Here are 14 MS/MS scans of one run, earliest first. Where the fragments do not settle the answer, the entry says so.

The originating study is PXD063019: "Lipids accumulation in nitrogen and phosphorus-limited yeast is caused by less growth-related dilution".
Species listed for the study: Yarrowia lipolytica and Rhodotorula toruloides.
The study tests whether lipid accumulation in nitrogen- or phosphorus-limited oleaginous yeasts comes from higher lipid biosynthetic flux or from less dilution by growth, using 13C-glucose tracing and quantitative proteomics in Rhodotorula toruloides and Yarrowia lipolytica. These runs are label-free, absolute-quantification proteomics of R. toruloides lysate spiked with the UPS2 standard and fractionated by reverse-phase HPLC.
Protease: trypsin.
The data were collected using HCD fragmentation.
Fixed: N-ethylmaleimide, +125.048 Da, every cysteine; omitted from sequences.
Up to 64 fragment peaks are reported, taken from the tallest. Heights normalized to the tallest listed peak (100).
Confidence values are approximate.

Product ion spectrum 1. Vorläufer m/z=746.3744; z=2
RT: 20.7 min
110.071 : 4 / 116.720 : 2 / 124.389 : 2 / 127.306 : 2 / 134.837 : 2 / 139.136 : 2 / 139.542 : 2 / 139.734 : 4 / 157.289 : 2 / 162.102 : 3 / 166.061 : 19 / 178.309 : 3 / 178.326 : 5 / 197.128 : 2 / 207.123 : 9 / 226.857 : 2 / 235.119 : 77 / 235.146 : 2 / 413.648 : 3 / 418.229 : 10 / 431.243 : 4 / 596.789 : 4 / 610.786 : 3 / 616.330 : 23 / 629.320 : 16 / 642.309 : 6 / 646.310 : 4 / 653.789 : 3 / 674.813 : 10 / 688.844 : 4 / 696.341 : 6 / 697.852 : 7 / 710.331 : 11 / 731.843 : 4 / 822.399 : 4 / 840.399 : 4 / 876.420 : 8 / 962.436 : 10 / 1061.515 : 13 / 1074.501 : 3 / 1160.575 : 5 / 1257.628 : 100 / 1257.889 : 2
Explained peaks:
ion	m/z
y4	418.229
y6	616.330
y10	962.436
y11	1061.515
y12	1160.575
y13	1257.628
y13²⁺	629.320
y14²⁺	697.852
b2	235.119
b4	431.243
b9	876.420
y14-H2O²⁺	688.844
a2	207.123
internal-PV	197.128
immonium H	110.071
Sequence: PHPVVGSSDPTPSSK, very strong, 99%
Mods: none
Residues whose order the peaks leave open: G6-D9, P10-T11, P12-K15

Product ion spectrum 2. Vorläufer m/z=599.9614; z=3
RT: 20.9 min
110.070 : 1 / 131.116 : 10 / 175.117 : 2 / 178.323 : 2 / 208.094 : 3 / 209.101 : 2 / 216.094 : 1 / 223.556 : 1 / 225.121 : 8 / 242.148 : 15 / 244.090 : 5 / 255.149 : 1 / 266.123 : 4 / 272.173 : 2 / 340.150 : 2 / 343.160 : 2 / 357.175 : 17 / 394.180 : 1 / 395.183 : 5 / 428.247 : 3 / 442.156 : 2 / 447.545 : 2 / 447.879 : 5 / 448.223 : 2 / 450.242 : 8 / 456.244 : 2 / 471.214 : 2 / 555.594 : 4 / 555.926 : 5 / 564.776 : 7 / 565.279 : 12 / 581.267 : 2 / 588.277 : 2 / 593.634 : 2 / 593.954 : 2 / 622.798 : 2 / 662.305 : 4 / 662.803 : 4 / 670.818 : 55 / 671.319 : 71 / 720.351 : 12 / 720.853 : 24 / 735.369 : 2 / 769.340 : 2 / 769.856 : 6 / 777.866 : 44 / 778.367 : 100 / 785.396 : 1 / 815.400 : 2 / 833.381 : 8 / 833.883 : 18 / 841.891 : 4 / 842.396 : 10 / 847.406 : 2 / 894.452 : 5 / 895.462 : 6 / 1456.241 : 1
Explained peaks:
ion	m/z
y1	175.117
y2	272.173
y7²⁺	450.242
y9²⁺	564.776
y11²⁺	670.818
y12²⁺	720.351
y13²⁺	777.866
y14²⁺	841.891
b2	242.148
b3	357.175
b4	456.244
y2-NH3	255.149
y11-NH3²⁺	662.305
y13-NH3²⁺	769.340
y14-NH3²⁺	833.381
b2-NH3	225.121
b3-NH3	340.150
a4	428.247
internal-QDV	343.160
internal-PDND	442.156
y9²⁺ 13C	565.279
y11-NH3²⁺ 13C	662.803
y11²⁺ 13C	671.319
y12²⁺ 13C	720.853
y13²⁺ 13C	778.367
y14-NH3²⁺ 13C	833.883
y14²⁺ 13C	842.396
Sequence: LQDVPDNDQQQSRPR as its M+2 isotope, very strong, 99%
Mods: none
Residues whose order the peaks leave open: P5-D6, N7-D8, Q9-R13

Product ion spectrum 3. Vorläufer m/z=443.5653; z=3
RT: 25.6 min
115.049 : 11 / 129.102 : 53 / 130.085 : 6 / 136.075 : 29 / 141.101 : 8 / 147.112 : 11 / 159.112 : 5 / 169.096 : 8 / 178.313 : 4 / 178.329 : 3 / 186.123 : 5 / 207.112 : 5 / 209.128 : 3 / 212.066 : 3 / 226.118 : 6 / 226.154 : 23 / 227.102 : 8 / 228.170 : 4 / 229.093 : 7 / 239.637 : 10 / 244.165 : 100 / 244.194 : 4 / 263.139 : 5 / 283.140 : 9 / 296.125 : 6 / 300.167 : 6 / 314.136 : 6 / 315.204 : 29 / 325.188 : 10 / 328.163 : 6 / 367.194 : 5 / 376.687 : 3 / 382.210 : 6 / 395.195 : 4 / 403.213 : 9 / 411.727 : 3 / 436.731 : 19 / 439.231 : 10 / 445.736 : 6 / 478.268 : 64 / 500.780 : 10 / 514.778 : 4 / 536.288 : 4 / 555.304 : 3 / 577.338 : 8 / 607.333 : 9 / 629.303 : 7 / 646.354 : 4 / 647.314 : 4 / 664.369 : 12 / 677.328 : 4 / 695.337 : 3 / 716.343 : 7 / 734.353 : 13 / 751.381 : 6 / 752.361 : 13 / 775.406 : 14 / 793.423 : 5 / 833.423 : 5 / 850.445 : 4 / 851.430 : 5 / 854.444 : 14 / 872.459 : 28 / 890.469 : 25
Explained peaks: -
Sequence: not identified

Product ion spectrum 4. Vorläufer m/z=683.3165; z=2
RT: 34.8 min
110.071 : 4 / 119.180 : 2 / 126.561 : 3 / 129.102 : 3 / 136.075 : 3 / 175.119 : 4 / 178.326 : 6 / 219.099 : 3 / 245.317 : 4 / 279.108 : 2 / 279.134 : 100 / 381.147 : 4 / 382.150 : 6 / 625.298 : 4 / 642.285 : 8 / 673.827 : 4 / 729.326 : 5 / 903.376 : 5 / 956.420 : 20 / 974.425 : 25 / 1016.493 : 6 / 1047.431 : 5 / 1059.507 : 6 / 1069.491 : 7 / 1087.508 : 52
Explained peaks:
ion	m/z
y2	279.134
b7	642.285
b8	729.326
b10	903.376
b11	974.425
b12	1087.508
b11-H2O	956.420
b12-H2O	1069.491
a12	1059.507
immonium H	110.071
immonium Y	136.075
Sequence: SSATSAHSSSALPY, strong, 90%
Mods: none
Cleavage: one end was not made by the enzyme
Residues whose order the peaks leave open: S1-H7, P13-Y14

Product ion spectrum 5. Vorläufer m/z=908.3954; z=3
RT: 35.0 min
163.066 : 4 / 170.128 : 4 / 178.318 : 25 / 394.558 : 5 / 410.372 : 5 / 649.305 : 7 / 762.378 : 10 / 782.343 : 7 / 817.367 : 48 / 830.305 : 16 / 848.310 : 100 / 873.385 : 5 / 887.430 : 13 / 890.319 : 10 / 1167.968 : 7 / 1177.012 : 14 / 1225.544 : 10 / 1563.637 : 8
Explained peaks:
ion	m/z
y8	873.385
y16	1563.637
y16²⁺	782.343
y25²⁺	1177.012
y26²⁺	1225.544
y26³⁺	817.367
Sequence: N(+0.98)SAPPAFGSTSAAPSSSSSASSASNSHDR, weak, 60%

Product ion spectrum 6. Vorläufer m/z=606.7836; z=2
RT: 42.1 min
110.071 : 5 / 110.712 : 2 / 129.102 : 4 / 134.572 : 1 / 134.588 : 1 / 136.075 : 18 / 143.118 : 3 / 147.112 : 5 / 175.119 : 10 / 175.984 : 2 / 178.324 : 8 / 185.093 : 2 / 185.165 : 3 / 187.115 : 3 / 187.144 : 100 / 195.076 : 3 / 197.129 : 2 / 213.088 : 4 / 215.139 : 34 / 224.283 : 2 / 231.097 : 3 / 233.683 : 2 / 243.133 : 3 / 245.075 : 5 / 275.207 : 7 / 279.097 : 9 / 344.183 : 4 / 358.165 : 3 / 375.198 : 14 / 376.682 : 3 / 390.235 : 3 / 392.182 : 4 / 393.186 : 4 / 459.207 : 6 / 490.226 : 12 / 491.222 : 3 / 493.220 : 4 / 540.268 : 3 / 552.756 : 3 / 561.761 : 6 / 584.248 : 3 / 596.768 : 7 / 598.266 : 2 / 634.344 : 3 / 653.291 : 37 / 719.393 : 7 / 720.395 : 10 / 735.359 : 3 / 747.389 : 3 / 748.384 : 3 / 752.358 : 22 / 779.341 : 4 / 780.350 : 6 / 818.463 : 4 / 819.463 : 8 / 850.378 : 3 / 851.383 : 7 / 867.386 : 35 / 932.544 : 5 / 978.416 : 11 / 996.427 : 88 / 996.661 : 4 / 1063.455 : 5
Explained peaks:
ion	m/z
y1	175.119
y3	375.198
y4	490.226
y5	653.291
y6	752.358
y6²⁺	376.682
y7	867.386
y8	996.427
b2	215.139
b3	344.183
b4	459.207
y8-H2O	978.416
b2-H2O	197.129
b5-H2O	540.268
a2	187.144
internal-LE	243.133
internal-ED	245.075
internal-YD	279.097
immonium Y	136.075
Sequence: TLEDVYDAER as its M+2 isotope, very strong, 99%
Mods: none
Residues whose order the peaks leave open: T1-L2, A8-E9

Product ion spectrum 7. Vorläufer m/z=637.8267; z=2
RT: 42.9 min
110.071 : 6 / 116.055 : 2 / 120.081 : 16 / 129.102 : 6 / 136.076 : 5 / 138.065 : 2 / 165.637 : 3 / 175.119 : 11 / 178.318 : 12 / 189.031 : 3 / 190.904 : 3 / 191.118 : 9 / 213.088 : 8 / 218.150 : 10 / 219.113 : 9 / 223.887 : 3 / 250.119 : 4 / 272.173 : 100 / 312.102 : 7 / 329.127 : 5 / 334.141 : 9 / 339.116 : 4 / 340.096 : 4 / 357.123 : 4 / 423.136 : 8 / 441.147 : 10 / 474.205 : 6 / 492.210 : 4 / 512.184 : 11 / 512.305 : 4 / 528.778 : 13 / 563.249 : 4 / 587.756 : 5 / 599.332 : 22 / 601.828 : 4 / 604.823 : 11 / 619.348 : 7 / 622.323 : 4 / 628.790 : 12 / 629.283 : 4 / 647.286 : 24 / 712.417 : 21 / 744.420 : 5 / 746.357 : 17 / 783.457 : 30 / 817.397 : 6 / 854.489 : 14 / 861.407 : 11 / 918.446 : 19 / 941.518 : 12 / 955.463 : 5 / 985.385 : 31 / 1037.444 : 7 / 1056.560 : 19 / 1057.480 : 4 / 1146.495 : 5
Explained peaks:
ion	m/z
y1	175.119
y5	599.332
y6	712.417
y7	783.457
y8	854.489
y9	941.518
y10	1056.560
y10²⁺	528.778
b2	219.113
b3	334.141
b5	492.210
b6	563.249
b5-H2O	474.205
a2	191.118
immonium H	110.071
immonium F	120.081
Sequence: FADSAALSTHVR, very strong, 99%
Mods: none
Cleavage: one end was not made by the enzyme
Residues whose order the peaks leave open: F1-A2, S8-V11

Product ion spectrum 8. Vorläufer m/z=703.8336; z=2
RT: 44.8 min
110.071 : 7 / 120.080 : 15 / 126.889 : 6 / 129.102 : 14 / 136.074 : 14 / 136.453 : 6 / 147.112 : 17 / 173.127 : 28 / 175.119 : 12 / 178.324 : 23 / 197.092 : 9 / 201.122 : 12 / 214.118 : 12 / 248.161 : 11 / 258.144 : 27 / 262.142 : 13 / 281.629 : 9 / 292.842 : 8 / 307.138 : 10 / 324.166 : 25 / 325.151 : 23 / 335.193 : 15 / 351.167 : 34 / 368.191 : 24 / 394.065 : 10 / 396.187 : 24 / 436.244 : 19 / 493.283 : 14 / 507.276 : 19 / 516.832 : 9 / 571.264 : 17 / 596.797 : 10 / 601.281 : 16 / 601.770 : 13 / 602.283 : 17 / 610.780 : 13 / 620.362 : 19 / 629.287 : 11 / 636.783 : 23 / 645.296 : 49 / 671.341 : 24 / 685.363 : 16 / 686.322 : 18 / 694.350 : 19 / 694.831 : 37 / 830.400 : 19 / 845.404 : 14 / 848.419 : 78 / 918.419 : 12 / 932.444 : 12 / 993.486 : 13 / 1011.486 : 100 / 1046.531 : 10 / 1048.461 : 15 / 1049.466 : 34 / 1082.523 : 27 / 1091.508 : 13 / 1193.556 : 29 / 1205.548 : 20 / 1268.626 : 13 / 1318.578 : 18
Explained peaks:
ion	m/z
y1	147.112
y2	248.161
y3	335.193
y4	436.244
y5	507.276
y6	620.362
y7	848.419
y8	1011.486
y9	1082.523
y10	1193.556
b2	214.118
b3	325.151
b4	396.187
y1-H2O	129.102
y7-H2O	830.400
y8-H2O	993.486
y11-H2O²⁺	645.296
b2-NH3	197.092
b3-H2O	307.138
a4	368.191
precursor-H2O²⁺	694.831
immonium Y	136.074
Sequence: VNQ(-17.03)AYCIATSTK, moderate, 70%; alternatively VN(-17.03)QAYCIATSTK, very weak, 5%
The fragments leave the site open.

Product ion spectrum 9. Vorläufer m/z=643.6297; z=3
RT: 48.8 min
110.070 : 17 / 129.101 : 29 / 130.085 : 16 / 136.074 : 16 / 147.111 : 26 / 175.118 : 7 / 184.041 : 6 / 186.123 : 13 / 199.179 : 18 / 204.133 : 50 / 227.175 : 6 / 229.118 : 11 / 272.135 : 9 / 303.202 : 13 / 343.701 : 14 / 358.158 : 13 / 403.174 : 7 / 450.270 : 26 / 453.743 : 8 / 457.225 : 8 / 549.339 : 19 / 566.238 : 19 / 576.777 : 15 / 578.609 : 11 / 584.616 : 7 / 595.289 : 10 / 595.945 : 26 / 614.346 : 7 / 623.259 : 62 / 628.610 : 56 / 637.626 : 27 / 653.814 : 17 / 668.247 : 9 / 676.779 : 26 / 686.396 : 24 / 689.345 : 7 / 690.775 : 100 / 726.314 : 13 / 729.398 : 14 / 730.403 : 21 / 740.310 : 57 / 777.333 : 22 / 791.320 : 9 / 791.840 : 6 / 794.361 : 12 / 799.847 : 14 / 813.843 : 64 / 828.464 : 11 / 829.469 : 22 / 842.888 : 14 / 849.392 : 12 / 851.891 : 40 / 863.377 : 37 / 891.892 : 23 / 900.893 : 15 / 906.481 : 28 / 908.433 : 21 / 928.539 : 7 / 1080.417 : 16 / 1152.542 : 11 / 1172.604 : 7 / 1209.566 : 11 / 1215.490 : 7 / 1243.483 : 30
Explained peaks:
ion	m/z
y1	147.111
y2	204.133
y3	303.202
y4	450.270
y5	549.339
y6	686.396
y6²⁺	343.701
y8	906.481
y8²⁺	453.743
b2	272.135
b3	403.174
b4	566.238
b5	623.259
y1-H2O	129.101
y1-NH3	130.085
y2-H2O	186.123
immonium H	110.070
immonium Y	136.074
Sequence: RDMYGP(+15.99)GCGYHVFVGK as its M+2 isotope, very strong, 99%
Mods: oxidation on P6
Residues whose order the peaks leave open: R1-D2, P6-C8, G9-Y10

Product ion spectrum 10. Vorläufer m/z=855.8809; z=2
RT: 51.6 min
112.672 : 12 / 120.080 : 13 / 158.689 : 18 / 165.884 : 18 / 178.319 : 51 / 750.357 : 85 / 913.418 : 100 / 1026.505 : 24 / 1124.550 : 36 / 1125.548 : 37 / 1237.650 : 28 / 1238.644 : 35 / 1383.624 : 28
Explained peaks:
ion	m/z
y8	750.357
y9	913.418
y10	1026.505
y13	1383.624
Sequence: VCENNLYGMGTSAAR, strong, 90%
Mods: only the fixed ones
Cleavage: one end was not made by the enzyme
Residues whose order the peaks leave open: V1-C2, E3-N5, G8-R15

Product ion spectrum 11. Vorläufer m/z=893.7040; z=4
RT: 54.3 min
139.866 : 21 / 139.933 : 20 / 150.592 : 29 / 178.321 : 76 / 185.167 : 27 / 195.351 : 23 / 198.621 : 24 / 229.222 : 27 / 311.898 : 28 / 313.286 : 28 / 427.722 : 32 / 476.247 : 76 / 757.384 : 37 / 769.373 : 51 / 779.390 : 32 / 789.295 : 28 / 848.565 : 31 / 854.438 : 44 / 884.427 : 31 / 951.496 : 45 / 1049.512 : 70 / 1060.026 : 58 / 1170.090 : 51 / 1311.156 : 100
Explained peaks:
ion	m/z
y7	757.384
y8	854.438
y8²⁺	427.722
y9	951.496
y9²⁺	476.247
y20²⁺	1060.026
b22²⁺	1170.090
b25²⁺	1311.156
Sequence: VYEPPVRQPAASSAPFVRPSSDPNAPPPSKPPTM, weak, 60%

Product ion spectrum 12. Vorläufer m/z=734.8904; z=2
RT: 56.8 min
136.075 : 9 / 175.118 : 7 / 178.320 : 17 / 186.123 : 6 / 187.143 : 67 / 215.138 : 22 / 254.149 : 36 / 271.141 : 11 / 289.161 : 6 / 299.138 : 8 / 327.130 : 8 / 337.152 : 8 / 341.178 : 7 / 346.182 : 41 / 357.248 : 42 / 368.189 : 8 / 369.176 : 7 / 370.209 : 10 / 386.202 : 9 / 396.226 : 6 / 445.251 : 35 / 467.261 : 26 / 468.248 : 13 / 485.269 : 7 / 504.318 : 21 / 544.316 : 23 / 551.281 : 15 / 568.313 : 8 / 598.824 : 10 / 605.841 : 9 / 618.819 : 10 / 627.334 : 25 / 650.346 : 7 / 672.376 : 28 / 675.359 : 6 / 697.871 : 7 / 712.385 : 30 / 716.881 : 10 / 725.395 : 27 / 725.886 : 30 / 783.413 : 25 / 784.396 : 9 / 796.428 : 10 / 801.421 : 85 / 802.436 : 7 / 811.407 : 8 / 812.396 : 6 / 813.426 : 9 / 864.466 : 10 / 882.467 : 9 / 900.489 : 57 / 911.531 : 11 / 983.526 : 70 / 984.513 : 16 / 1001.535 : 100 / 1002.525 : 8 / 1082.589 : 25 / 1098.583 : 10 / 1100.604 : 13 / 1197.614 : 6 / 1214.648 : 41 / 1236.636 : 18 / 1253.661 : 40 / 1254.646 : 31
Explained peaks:
ion	m/z
y1	175.118
y3	289.161
y4	346.182
y5	445.251
y6	544.316
y7	672.376
y8	801.421
y9	900.489
y10	1001.535
y11	1100.604
y12	1197.614
y13	1254.646
b2	215.138
b4	369.176
b5	468.248
y8-H2O	783.413
y8-NH3	784.396
y9-H2O	882.467
y10-H2O	983.526
y10-NH3	984.513
y11-H2O	1082.589
y13-H2O	1236.636
y13-H2O²⁺	618.819
y14-H2O²⁺	675.359
b3-H2O	254.149
b6-H2O	551.281
b7-H2O	650.346
a2	187.143
a4	341.178
precursor-H2O²⁺	725.886
internal-VGGG	271.141
Sequence: TLGN(-17.03)VTVEQVVGGGR, moderate, 75%

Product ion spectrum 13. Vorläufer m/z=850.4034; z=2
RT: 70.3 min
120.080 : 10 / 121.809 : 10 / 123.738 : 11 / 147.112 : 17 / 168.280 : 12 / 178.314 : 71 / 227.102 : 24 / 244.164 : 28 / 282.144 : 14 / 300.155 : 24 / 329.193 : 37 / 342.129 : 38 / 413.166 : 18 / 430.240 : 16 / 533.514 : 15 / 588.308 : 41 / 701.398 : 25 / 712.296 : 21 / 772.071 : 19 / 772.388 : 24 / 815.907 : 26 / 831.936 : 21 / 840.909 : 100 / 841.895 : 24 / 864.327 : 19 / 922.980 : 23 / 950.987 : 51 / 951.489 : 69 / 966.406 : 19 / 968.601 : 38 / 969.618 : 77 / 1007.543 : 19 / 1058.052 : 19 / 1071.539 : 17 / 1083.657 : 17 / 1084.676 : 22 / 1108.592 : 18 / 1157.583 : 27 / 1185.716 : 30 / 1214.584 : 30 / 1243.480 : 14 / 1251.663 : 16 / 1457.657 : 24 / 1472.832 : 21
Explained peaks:
ion	m/z
y3	329.193
y4	430.240
y6	588.308
y7	701.398
y10	1157.583
y11	1214.584
y13	1457.657
precursor-H2O²⁺	840.909
Sequence: QLDQGCDLLSATPGR as its M+1 isotope, weak, 50%; alternatively Q(+0.98)LDQGCDLLSATPGR, very weak, 30%; alternatively QLDQ(+0.98)GCDLLSATPGR, very weak, 10%
A deamidated peptide is hard to tell from a heavier isotope of the unmodified one.

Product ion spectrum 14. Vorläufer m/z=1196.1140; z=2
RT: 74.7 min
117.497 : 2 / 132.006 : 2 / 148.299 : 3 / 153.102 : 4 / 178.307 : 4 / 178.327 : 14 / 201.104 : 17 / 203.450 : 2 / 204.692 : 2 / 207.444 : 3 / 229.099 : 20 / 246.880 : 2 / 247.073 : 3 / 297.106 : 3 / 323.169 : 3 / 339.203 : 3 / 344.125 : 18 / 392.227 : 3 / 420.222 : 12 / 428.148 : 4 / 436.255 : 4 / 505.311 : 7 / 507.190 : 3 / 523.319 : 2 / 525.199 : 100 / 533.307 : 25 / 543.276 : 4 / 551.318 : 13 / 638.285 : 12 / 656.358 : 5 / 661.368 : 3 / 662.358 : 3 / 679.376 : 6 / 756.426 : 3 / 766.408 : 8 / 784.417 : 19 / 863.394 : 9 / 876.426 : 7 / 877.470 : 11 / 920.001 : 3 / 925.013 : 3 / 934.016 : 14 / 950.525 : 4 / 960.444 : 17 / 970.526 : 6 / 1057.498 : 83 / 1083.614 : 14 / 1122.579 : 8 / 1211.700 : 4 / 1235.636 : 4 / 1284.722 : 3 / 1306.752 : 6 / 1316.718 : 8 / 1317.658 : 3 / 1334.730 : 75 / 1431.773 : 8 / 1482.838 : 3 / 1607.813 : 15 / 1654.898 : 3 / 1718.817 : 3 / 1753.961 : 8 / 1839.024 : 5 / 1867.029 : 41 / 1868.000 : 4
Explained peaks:
ion	m/z
y2	297.106
y3	428.148
y4	525.199
y5	638.285
y7	863.394
y8	960.444
y9	1057.498
y14	1607.813
b6	543.276
b7	656.358
b8	784.417
b13	1334.730
b14	1431.773
b17	1753.961
b17²⁺	877.470
b18	1867.029
b18²⁺	934.016
y4-H2O	507.190
y15-NH3	1718.817
b8-H2O	766.408
b13-H2O	1316.718
b18-H2O²⁺	925.013
a8	756.426
a18	1839.024
internal-PM-CO	201.104
internal-PM	229.099
internal-MD	247.073
internal-PPQ	323.169
internal-IQP	339.203
internal-PMD	344.125
internal-PPPQ	420.222
internal-PPQI	436.255
internal-PPPQI	533.307
internal-PKPEV	551.318
Sequence: LVGDGTIQPKPEVPPPQIPMDY, strong, 90%
Mods: none
Cleavage: one end was not made by the enzyme
Residues whose order the peaks leave open: L1-T6, P9-V13, P16-Q17, D21-Y22